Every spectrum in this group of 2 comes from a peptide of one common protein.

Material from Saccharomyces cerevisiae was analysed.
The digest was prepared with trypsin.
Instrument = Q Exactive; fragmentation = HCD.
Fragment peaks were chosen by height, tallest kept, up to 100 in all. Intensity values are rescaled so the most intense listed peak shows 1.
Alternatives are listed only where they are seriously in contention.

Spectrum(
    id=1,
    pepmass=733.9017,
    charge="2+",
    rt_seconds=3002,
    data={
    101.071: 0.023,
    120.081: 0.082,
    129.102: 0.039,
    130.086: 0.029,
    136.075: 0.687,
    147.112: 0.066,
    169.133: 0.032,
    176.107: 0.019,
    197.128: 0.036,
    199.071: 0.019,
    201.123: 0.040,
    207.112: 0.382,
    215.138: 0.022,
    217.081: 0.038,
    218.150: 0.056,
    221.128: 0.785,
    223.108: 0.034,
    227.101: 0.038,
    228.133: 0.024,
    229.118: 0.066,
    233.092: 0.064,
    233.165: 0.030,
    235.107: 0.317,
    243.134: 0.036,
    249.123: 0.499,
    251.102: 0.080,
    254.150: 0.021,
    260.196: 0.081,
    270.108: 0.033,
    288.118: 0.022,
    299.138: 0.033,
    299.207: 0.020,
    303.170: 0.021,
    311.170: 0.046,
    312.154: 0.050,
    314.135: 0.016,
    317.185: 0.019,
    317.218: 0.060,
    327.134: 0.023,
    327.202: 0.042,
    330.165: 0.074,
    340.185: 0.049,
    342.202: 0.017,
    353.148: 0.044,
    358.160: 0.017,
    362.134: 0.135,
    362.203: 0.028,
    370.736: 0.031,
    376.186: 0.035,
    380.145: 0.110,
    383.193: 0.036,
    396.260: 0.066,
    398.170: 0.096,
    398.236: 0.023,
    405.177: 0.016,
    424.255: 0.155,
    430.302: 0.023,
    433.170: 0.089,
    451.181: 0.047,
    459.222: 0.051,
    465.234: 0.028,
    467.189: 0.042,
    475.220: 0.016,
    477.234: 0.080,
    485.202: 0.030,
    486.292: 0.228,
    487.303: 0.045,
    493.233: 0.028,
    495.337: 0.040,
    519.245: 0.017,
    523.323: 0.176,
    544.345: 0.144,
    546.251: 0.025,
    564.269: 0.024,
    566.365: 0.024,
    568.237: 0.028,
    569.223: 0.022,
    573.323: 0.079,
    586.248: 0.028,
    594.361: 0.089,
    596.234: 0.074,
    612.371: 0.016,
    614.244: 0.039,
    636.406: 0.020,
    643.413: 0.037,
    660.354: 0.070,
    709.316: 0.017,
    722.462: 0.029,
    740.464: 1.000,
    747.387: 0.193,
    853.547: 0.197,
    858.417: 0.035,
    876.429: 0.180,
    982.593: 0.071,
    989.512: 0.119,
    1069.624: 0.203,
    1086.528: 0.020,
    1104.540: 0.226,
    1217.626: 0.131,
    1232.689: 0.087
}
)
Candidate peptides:
  AYYSEIPVGGLVAK (confidence 99%)
Fragment matches:
* 129.102 = y(1)-H2O+
* 130.086 = y(1)-NH3+
* 136.075 = imm. Y
* 147.112 = y(1)+
* 169.133 = internal PV-CO
* 197.128 = internal PV
* 199.071 = internal SE-H2O
* 201.123 = y(2)-NH3+
* 207.112 = a(2)+
* 215.138 = internal EI-CO
* 217.081 = internal SE
* 218.150 = y(2)+
* 223.108 = internal YS-CO
* 228.133 = internal GGL
* 233.092 = internal YS-H2O
* 235.107 = b(2)+
* 243.134 = internal EI
* 251.102 = internal YS
* 254.150 = internal PVG
* 299.138 = internal YY-CO
* 299.207 = y(3)-H2O+
* 311.170 = internal PVGG
* 312.154 = internal SEI-H2O
* 317.218 = y(3)+
* 327.134 = internal YY
* 327.202 = internal VGGL
* 330.165 = internal SEI
* 340.185 = internal EIP
* 362.134 = internal YSE-H2O
* 370.736 = y(8)++
* 380.145 = internal YSE
* 398.170 = b(3)+
* 424.255 = internal PVGGL
* 430.302 = y(4)+
* 467.189 = b(4)-H2O+
* 485.202 = b(4)+
* 523.323 = internal PVGGLV
* 544.345 = y(6)+
* 586.248 = a(5)+
* 596.234 = b(5)-H2O+
* 614.244 = b(5)+
* 643.413 = y(7)+
* 709.316 = b(6)-H2O+
* 740.464 = y(8)+
* 853.547 = y(9)+
* 982.593 = y(10)+
* 1069.624 = y(11)+
* 1232.689 = y(12)+

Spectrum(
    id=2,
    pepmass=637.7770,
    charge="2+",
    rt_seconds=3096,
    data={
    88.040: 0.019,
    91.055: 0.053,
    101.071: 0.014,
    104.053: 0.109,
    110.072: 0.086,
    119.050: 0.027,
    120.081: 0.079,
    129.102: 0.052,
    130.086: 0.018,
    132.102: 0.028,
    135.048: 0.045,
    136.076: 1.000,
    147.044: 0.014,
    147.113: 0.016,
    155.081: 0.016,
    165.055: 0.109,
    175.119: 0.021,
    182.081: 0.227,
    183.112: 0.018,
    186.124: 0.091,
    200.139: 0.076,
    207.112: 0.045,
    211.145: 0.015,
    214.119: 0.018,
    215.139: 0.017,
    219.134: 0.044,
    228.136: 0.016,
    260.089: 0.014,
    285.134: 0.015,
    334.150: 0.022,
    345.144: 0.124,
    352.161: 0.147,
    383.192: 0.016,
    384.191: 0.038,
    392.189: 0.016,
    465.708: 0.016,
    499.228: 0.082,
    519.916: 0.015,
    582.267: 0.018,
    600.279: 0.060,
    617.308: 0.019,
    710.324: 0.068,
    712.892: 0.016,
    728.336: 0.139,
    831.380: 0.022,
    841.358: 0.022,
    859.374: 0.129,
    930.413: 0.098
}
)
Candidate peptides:
  DVHFTQMAYY (confidence 99%)
Fragment matches:
* 88.040 = a(1)+
* 101.071 = imm. Q
* 104.053 = imm. M
* 110.072 = imm. H
* 120.081 = imm. F
* 136.076 = imm. Y
* 182.081 = y(1)+
* 285.134 = internal HF
* 334.150 = b(3)-H2O+
* 345.144 = y(2)+
* 352.161 = b(3)+
* 465.708 = b(8)++
* 499.228 = b(4)+
* 582.267 = b(5)-H2O+
* 600.279 = b(5)+
* 710.324 = b(6)-H2O+
* 728.336 = b(6)+
* 831.380 = a(7)+
* 841.358 = b(7)-H2O+
* 859.374 = b(7)+
* 930.413 = b(8)+

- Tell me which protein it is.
  N-alpha-acetyltransferase NAT5 (NAT5, Q08689).

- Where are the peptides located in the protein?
  DVHFTQMAYY (57-66), AYYSEIPVGGLVAK (64-77).

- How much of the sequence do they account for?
  21 of 176 residues; coverage 12%.